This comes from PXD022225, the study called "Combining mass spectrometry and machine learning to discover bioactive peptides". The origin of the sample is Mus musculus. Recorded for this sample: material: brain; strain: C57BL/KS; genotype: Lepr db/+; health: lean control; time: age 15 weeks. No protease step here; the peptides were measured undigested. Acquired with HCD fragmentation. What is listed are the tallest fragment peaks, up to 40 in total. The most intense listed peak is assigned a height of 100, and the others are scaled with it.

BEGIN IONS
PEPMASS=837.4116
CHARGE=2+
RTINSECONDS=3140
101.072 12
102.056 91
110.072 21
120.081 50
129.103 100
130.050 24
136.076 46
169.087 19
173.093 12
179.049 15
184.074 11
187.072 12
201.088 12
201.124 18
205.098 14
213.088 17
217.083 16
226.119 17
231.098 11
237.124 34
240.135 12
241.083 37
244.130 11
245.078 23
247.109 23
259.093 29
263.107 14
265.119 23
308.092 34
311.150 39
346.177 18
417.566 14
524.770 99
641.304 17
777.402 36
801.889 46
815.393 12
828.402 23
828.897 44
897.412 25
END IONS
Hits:
- YTVFDRDNNRVGFA | 0.90
Mods: none
Formula: C74H108N22O23
Theoretical neutral mass: 1672.7958 Da
Precursor error: +7.7 ppm
Intensity explained: 39%
Cleavages seen: 5 of 13
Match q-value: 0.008
Fragment matches: 120.081: immonium F, 136.076: immonium Y, 237.124: y2, 247.109: b2-H2O, 265.119: b2, 346.177: b3-H2O, 524.770: y9++, 641.304: b10++, 777.402: y7, 828.402: precursor-H2O++, 828.897: precursor-NH3++, 897.412: b7